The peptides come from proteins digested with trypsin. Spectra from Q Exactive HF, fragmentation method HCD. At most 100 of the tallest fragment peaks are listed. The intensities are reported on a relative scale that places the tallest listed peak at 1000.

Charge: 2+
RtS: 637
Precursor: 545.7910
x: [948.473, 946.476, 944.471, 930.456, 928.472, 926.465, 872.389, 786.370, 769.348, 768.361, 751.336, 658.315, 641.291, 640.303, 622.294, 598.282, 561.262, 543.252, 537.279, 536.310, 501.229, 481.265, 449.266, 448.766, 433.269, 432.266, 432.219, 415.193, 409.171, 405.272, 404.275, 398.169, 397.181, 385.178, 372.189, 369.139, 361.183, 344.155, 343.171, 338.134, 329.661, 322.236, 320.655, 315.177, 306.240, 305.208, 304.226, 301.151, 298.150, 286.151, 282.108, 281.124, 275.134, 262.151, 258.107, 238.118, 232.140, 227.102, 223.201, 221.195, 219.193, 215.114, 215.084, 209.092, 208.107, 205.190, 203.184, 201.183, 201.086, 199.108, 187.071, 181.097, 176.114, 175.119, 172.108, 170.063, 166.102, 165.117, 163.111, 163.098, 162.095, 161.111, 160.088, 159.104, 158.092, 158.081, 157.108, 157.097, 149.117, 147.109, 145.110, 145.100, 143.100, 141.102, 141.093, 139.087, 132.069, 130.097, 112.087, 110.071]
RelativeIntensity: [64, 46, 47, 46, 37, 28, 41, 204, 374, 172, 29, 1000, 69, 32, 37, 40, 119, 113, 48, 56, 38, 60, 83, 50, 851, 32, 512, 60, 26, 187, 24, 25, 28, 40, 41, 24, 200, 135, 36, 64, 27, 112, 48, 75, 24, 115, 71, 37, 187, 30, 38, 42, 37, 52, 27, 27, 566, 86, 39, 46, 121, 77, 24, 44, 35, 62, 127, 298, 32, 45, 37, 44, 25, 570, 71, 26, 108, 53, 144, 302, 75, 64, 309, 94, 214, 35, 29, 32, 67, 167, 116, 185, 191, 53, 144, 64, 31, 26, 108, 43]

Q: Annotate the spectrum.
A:
* 175.12 = y(1)
* 232.14 = y(2)
* 361.18 = y(3)
* 432.22 = y(4)
* 561.26 = y(5)
* 658.32 = y(6)
* 329.66 = y(6)^2
* 433.27 = b(1)
* 157.11 = y(1)-H2O
* 158.09 = y(1)-NH3
* 215.11 = y(2)-NH3
* 343.17 = y(3)-H2O
* 344.16 = y(3)-NH3
* 415.19 = y(4)-NH3
* 543.25 = y(5)-H2O
* 640.30 = y(6)-H2O
* 641.29 = y(6)-NH3
* 320.66 = y(6)-H2O^2
* 405.27 = a(1)
* 537.28 = precursor-NH3^2
* 187.07 = int(EG)
* 199.11 = int(PE-CO)
* 201.09 = int(EA)
* 209.09 = int(PE-H2O)
* 227.10 = int(PE)
* 258.11 = int(AEG)
* 112.09 = immonium R-NH3

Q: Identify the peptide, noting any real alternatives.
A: (itraq8)-QPEAEGR, probability 98%